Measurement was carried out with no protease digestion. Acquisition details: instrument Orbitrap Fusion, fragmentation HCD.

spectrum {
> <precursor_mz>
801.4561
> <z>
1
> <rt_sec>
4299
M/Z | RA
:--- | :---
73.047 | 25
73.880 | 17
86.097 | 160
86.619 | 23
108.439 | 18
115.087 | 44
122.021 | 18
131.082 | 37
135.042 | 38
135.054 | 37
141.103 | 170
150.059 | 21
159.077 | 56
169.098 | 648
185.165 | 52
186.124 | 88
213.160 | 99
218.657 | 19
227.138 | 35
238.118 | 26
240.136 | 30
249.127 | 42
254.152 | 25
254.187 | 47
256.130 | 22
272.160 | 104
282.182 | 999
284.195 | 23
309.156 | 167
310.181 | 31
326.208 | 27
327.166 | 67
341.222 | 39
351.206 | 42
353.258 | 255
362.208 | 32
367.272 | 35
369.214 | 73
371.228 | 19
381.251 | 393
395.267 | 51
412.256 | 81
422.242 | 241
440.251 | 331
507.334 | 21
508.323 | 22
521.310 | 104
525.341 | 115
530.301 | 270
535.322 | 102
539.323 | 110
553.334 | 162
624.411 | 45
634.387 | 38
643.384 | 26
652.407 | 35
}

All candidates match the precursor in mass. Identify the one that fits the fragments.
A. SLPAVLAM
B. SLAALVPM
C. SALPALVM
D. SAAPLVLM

Option: C; peptide: SALPALVM. Matched b and y ions per candidate: 3 for A, 4 for B, 11 for C and 8 for D.

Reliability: 98%
Peak identities:
86.097 → imm L/I
131.082 → a2
150.059 → y1
159.077 → b2
249.127 → y2
272.160 → b3
282.182 → int(ALP)
284.195 → int(ALV)
341.222 → a4
351.206 → b4-H2O
362.208 → y3
369.214 → b4
381.251 → int(PALV)
395.267 → int(LPAL)
412.256 → a5
422.242 → b5-H2O
440.251 → b5
525.341 → a6
530.301 → y5
535.322 → b6-H2O
553.334 → b6
624.411 → a7
634.387 → b7-H2O
643.384 → y6
652.407 → b7